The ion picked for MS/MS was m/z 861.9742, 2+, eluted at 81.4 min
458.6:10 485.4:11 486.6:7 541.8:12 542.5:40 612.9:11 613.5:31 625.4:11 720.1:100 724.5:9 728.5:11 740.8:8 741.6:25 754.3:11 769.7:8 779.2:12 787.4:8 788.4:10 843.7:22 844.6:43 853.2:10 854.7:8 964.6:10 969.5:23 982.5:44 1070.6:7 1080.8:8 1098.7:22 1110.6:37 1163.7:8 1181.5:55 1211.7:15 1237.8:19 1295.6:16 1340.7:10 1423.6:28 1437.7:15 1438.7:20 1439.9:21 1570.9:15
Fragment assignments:
485.4 y(8)(2+)
542.5 y(4)
613.5 y(5)
625.4 b(6)
724.5 y(6)-NH3
741.6 y(6)
754.3 b(7)
853.2 prec-H2O(2+)
854.7 y(7)
964.6 b(9)-H2O
969.5 y(8)
982.5 b(9)
1080.8 y(9)-H2O
1098.7 y(9)
1110.6 b(10)
1163.7 b(11)-H2O
1181.5 b(11)
1211.7 y(10)
1295.6 b(12)
1340.7 y(11)
1423.6 b(13)
1570.9 b(14)
Best candidate: GVLLEIEDLQANQFK(+6)
Confidence: 99%
Modifications: a heavy SILAC label on K15
Monoisotopic mass: 1721.9295 Da
Precursor mass error: +2.5 ppm
Share of listed intensity explained: 56%
Protein match: Ras GTPase-activating-like protein IQGAP1 (Iqgap1, Q9JKF1)
Residues: 1572-1586
Precursor neutral mass: 1721.934 Da

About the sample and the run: This one is from Mus musculus. Sample conditions: strain: TtT/GF; material: cultured cells; silac mix: vehicle (light) and SB431542 TGFβ receptor I inhibitor (heavy); fraction: fraction 3. Proteolytic enzyme: trypsin. Source instrument: LTQ Orbitrap. Fragment masses are of low resolution, good to about 0.5 m/z.